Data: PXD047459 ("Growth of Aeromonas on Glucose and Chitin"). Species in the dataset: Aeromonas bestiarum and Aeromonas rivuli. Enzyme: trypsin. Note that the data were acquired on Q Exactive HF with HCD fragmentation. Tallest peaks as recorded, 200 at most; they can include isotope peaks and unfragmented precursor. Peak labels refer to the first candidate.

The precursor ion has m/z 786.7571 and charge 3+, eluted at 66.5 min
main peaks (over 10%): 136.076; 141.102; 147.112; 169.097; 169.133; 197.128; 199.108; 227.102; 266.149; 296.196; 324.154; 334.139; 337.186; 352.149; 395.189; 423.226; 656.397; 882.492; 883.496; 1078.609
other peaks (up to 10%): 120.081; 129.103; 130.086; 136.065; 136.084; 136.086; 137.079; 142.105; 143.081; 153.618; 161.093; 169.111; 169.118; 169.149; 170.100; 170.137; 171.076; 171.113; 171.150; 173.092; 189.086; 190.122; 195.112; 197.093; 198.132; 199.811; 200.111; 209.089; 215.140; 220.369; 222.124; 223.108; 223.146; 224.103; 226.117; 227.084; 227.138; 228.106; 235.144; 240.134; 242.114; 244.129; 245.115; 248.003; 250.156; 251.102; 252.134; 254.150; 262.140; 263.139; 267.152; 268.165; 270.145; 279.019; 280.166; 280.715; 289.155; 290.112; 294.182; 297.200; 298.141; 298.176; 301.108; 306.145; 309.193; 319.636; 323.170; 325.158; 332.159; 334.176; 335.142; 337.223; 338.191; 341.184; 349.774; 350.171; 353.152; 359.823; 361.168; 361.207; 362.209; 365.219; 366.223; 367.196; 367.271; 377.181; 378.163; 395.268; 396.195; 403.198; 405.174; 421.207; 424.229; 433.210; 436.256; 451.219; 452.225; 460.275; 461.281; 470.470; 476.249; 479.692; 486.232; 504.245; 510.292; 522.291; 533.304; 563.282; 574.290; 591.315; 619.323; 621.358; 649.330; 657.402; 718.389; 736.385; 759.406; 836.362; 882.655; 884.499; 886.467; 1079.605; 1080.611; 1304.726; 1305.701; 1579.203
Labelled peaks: 147.112 y1 +K, 262.140 y2 +D, 361.207 y3 +V, 460.275 y4 +V, 656.397 y6 +PV, 882.492 y8 +PE, 1078.609 y10 +PV, 189.086 b2 +TS, 352.149 b3 +Y, 451.219 b4 +V, 886.467 b9, 129.103 y1-H2O, 130.086 y1-NH3, 244.129 y2-H2O, 245.115 y2-NH3, 171.076 b2-H2O, 334.139 b3-H2O, 433.210 b4-H2O, 504.245 b5-H2O, 161.093 a2, 324.154 a3, 423.226 a4, 240.134 int. APA, 266.149 int. PAP, 268.165 int. VAP, 294.182 int. PVP, 296.196 int. PVV, 298.141 int. APE, 332.159 int. SYV-H2O, 334.176 int. YVA, 337.186 int. PAPA, 350.171 int. SYV, 365.219 int. APVP, 395.189 int. PAPE, 395.268 int. PVVV, 421.207 int. SYVA, 510.292 int. PVVVD, 522.291 int. PEPVV, 533.304 int. PVPAPA, 563.282 int. PAPAPE, 591.315 int. PAPEPV, 621.358 int. PEPVVV, 136.076 imm. Y, 137.079 imm. Y isotope, 267.152 int. PAP isotope, 297.200 int. PVV isotope, 325.158 a3 isotope, 335.142 b3-H2O isotope, 338.191 int. PAPA isotope, 353.152 b3 isotope, 362.209 y3 isotope, 366.223 int. APVP isotope, 396.195 int. PAPE isotope, 424.229 a4 isotope, 452.225 b4 isotope, 461.281 y4 isotope, 657.402 y6 isotope, 883.496 y8 isotope, 884.499 y8 2nd isotope, 1079.605 y10 isotope, 1080.611 y10 2nd isotope
Interpretation: TSYVAPVPAPAPEPVPEPVVVDK (0.99)
Formula: C110H172N24O33
Error: -1.0 ppm
Explained intensity: 47%
Precursor neutral mass: 2357.249 Da